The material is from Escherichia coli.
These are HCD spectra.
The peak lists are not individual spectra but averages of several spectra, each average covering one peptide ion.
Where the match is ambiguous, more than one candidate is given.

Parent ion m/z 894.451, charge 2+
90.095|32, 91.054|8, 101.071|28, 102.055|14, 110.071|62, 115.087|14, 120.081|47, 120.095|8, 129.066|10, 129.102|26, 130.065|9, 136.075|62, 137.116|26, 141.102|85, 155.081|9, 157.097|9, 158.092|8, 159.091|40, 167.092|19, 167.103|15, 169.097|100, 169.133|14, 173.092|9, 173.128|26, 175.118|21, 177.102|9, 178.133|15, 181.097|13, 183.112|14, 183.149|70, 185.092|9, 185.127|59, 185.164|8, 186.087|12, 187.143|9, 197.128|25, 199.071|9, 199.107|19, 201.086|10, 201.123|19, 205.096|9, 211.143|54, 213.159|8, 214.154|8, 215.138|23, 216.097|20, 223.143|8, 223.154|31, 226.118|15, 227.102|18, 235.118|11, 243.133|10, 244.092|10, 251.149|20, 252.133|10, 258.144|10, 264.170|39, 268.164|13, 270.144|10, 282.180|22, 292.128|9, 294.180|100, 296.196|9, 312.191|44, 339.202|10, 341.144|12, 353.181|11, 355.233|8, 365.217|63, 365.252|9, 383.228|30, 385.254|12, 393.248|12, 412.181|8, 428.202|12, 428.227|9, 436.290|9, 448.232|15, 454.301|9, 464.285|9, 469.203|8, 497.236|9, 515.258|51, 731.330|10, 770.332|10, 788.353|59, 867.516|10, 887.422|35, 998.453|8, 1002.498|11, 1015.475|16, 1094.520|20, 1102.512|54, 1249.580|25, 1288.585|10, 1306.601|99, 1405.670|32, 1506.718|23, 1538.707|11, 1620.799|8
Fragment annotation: 101.071 Q immonium | 102.055 E immonium | 120.081 F immonium | 129.102 int(VG-CO) | 141.102 a2 | 157.097 int(VG) | 159.091 W immonium | 169.097 b2 | 173.128 int(TV-CO) | 177.102 int(GF-CO) | 183.112 int(TV-H2O) | 183.149 int(PL-CO) | 185.127 y1 | 187.143 int(LT-CO) | 197.128 int(LT-H2O) | 201.123 int(TV) | 205.096 int(GF) | 211.143 int(PL) | 215.138 int(LT) | 216.097 int(SQ) | 258.144 int(TVG) | 264.170 b3-H2O | 282.180 b3 | 292.128 int(GFS) | 294.180 int(PLT-H2O) | 312.191 int(PLT) | 355.233 a4 | 365.217 b4-H2O | 383.228 b4 | 428.227 y3 | 464.285 b5-H2O | 515.258 y4 | 731.330 y6 | 788.353 y7 | 887.422 y8 | 998.453 y9-NH3 | 1015.475 y9 | 1102.512 y10 | 1249.580 y11 | 1288.585 y12-H2O | 1306.601 y12 | 1405.670 y13 | 1506.718 y14
Peptide: APLTVGFSQVGSESGWR(+10)
Estimated probability: 99%
Modified residues: a heavy SILAC label on R17
Molecular formula: C73[13C]6H120N18[15N]4O25
Calculated mass: 1786.8878 Da
Order taken from the database: A1-P2, S12-E13, G15-W16